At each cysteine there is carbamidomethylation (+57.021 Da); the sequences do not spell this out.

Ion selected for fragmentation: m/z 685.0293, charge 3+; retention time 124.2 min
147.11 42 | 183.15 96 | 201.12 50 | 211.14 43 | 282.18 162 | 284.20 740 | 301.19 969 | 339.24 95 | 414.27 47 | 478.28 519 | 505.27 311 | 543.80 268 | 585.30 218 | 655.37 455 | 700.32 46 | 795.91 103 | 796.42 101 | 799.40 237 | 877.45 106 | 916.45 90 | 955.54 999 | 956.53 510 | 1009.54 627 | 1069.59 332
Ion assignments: [(147.11, "y1+"), (585.30, "y4+"), (700.32, "y5+"), (799.40, "y6+"), (1009.54, "y8+"), (505.27, "y8++"), (795.91, "y13++"), (877.45, "y14++"), (201.12, "b2+"), (916.45, "b8+"), (282.18, "b3-H2O+"), (339.24, "KPL internal")]
Best candidate: LSVYHSQTKPLVDFYQK - 0.99
Chemical formula: C96H145N23O27
Calculated monoisotopic mass: 2052.0680 Da
Error: -1.0 ppm
Bonds covered: 9 of 16
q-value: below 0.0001
From protein: Adenylate kinase (adk, P0A136)
Position in protein: 168-184
Protein's organism: Pseudomonas putida
Precursor neutral mass: 2052.066 Da
Stretches of unproven order: L1-S2, H5-T8, P10-L11, F14-Q16
Probably mixed in: IGIMPGHIHLPGK, 2+, precursor 685.39. Ions: b3+ 284.20, y3+ 301.19, y4+ 414.27, y9+ 955.54, b10+ 1069.59

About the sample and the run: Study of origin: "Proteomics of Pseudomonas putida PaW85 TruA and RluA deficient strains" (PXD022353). The sample was taken from Pseudomonas putida KT2440. Recorded for this sample: strain: PaW85 (KT2440 isogenic); material: whole cells; genotype: truA deletion; medium: M9 glucose + casamino acids; time: mid-log phase. The proteins had been digested by trypsin. MS/MS acquired on LTQ Orbitrap XL.